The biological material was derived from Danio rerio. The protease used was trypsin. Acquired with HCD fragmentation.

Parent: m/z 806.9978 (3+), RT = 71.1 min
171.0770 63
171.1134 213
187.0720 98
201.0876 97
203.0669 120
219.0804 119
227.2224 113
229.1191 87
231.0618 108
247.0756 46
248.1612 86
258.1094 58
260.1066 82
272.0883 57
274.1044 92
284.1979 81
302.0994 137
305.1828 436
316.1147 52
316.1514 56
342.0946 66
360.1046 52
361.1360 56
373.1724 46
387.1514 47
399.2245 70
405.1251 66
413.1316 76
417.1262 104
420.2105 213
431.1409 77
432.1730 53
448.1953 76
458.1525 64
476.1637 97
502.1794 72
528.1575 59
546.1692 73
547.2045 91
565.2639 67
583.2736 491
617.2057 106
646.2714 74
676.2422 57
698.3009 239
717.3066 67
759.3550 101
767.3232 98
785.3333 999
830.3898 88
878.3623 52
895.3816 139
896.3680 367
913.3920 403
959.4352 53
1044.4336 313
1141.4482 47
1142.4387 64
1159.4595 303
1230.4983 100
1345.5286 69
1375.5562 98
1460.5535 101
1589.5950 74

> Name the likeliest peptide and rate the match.
GIIDSSDAAEDDADMQSDYN[+0.9840]GTK, firm

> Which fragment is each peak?
171.11: b2 | 187.07: int. DA | 201.09: int. AE | 203.07: int. DS | 219.08: int. DM-CO | 229.12: int. ID | 231.06: int. DD | 247.08: int. DM | 248.16: y2 | 258.11: int. DAA | 260.11: int. MQ | 274.10: int. SDA | 284.20: b3 | 302.10: int. DDA | 305.18: y3 | 316.11: int. AED | 316.15: int. IDS | 342.09: int. EDD-H2O | 360.10: int. EDD | 361.14: int. SSDA | 387.15: int. DAAE | 399.22: b4 | 405.13: int. DSSD | 417.13: int. DDAD | 420.21: y4 | 431.14: int. AEDD | 448.20: y8-H2O(2+) | 565.26: y5-H2O | 583.27: y5 | 698.30: y6 | 759.36: b8 | 767.32: y7-H2O | 785.33: y7 | 830.39: b9 | 895.38: y8-H2O | 896.37: y8-NH3 | 913.39: y8 | 959.44: b10 | 1044.43: y9 | 1141.45: y10-H2O | 1142.44: y10-NH3 | 1159.46: y10 | 1230.50: y11 | 1345.53: y12 | 1375.56: b14 | 1460.55: y13 | 1589.60: y14

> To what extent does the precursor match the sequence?
Calc. m/z 806.9957, error +2.6 ppm.

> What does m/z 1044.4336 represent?
For m/z 1044.4336, the assignment is y9: the last 9 residues (MQSDYNGTK), charge 1+.

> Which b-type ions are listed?
b2, b3, b4, b8, b9, b10 and b14.

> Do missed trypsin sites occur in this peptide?
None were missed.